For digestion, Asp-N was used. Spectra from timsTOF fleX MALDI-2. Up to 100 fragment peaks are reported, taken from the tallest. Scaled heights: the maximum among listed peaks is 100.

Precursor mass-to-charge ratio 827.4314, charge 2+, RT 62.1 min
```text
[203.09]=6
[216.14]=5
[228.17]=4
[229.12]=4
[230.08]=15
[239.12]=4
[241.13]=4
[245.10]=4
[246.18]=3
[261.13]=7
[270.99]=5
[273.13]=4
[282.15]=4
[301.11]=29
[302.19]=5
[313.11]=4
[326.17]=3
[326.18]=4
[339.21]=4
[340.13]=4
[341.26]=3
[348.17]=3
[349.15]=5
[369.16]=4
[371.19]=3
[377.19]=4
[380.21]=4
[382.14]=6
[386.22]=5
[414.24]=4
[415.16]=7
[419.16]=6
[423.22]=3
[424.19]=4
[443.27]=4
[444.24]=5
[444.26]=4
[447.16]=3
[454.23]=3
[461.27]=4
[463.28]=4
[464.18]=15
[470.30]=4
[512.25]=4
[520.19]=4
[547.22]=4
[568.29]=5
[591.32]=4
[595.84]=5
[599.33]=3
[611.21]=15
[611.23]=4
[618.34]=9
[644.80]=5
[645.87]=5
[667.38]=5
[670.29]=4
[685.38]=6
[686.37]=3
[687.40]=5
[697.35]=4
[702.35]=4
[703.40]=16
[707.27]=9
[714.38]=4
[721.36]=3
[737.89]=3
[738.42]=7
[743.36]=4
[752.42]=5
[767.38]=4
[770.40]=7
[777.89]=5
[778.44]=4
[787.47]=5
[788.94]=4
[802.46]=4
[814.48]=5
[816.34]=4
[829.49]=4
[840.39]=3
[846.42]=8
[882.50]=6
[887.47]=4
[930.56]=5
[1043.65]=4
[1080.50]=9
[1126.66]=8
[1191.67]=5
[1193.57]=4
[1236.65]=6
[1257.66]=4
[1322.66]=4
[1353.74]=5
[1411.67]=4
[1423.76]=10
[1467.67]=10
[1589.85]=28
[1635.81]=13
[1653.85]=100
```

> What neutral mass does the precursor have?
Mass (neutral) 1652.848 Da, computed as (m/z − 1.00728) × 2.

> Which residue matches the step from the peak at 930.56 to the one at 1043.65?
Peak-to-peak difference 113.09; matches leucine or isoleucine (L/I), residue mass 113.08.

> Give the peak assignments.
1653.85: precursor | 301.11: b3 | 703.40: y6 | 230.08: b2 | 611.21: b5 | 464.18: b4 | 707.27: b6-NH3 | 1080.50: b9 | 382.14: int AYM[+15.9949] | 685.38: y6-H2O | 349.15: int NAY | 1353.74: y11 | 930.56: y8 | 444.24: y4-NH3 | 595.84: y10++ | 547.22: b5-CH4SO | 802.46: y7 | 1043.65: y9 | 443.27: y4-H2O | 461.27: y4 | 470.30: int IKVE | 246.18: y2 | 341.26: int IKV | 686.37: y6-NH3 | 371.19: int ELQ

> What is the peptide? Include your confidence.
DNAYM[+15.9949]IKVELQSKV
Conf.: 99%
Lower-ranked matches: none found

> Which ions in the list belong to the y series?
y2, y4, y6, y7, y8, y9, y10 and y11.

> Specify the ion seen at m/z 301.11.
That's b3 at m/z 301.11, in other words the first 3 residues (DNA), charge 1+.

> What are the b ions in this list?
b2, b3, b4, b5 and b9.